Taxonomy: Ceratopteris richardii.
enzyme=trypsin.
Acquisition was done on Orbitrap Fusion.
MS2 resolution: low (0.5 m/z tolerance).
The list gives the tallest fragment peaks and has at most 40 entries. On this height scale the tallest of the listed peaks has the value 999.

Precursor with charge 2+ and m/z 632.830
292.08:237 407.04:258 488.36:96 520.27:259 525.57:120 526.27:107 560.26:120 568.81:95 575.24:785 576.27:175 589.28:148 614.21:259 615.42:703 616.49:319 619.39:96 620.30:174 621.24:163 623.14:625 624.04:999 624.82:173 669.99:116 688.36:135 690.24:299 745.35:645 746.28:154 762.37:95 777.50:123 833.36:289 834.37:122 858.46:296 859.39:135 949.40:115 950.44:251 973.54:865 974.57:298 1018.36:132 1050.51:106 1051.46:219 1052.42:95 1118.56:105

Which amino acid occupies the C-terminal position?
Lysine (K).

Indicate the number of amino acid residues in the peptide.
Number of residues: 12.

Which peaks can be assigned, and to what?
y5 = 488.36 | y6 = 575.24 | y7 = 688.36 | y8 = 745.35 | y9 = 858.46 | y10 = 973.54 | b2 = 292.08 | b3 = 407.04 | b4 = 520.27 | b6 = 690.24 | b11 = 1118.56 | b5-NH3 = 560.26 | prec-H2O 2+ = 624.04 | y6 iso1 = 576.27 | y8 iso1 = 746.28 | y9 iso1 = 859.39 | y10 iso1 = 974.57

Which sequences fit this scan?
#1 YQDLGISGNAVK - firm

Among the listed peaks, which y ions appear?
y5, y6, y7, y8, y9 and y10.

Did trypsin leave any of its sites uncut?
There are none.

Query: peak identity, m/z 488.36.
It is y5 at m/z 488.36: the last 5 residues (GNAVK), charge 1+.

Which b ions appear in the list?
b2, b3, b4, b6 and b11.